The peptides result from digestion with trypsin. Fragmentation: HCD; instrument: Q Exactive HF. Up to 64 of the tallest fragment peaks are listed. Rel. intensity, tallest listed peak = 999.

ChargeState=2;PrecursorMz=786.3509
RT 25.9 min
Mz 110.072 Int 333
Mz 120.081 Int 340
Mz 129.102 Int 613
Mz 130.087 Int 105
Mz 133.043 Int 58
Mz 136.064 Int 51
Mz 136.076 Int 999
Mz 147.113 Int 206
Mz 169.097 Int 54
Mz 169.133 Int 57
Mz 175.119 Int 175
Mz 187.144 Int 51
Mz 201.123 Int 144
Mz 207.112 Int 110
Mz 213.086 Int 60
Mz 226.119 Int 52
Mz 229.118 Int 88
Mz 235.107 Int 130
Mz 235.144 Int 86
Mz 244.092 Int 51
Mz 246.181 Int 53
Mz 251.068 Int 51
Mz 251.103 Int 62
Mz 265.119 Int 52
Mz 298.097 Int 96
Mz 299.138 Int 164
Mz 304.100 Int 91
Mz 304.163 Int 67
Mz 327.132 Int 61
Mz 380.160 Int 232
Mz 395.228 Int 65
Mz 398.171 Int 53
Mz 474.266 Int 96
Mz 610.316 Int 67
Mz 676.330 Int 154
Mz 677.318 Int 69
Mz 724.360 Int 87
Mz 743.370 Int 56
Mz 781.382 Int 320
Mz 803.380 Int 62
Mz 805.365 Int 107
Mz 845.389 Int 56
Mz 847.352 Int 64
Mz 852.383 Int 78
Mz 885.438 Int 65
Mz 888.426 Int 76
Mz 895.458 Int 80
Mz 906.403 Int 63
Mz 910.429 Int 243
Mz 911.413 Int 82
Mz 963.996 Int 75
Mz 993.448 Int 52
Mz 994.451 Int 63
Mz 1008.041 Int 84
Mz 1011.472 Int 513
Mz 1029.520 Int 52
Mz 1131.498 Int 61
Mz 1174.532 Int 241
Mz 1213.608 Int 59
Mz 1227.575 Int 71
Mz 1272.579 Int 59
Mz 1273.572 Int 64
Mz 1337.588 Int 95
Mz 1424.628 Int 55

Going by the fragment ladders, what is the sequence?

The precursor, m/z 786.3509 with charge state 2+, has neutral mass 1570.687 Da.

Starting from water plus a proton (19.018), the y series reads from the C-terminus:
y1 147.113: +128.095 = K
y3 395.228: +248.115 = a gap that could be F + T
y5 610.316: +215.088 = a gap that could be N + T, or Q + S
y6 724.360: +114.044 = N
y7 781.382: +57.022 = G
y8 910.429: +129.047 = E
y9 1011.472: +101.043 = T
y10 1174.532: +163.060 = Y
y11 1337.588: +163.056 = Y
y12 1424.628: +87.040 = S
Delta (MH+ - last y): 147.07 = F

b series, N-terminal residue first, counted from a proton (1.007):
b2 235.107: +234.100 = a gap that could be A + Y, or F + S, or H + P
b3 398.171: +163.064 = Y

Putting the steps together: FSYYTEGN{215.088}{248.115}K. This is not a full sequence.

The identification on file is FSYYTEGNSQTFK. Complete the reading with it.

215.088 Da is SQ, whose residues add up to 215.091.
248.115 Da is TF, whose residues add up to 248.116.
Whole peptide: calculated 1570.694 Da, measured 1570.687.

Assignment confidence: confident, 99%
Fragment assignments:
120.081	imm. F
129.102	y1-H2O
130.087	y1-NH3
136.076	imm. Y
147.113	y1
207.112	a2
235.107	b2
251.103	internal-SY
265.119	internal-YT
299.138	internal-YY-CO
327.132	internal-YY
380.160	b3-H2O
395.228	y3
398.171	b3
610.316	y5
724.360	y6
781.382	y7
910.429	y8
994.451	y9-NH3
1011.472	y9
1174.532	y10
1337.588	y11
1424.628	y12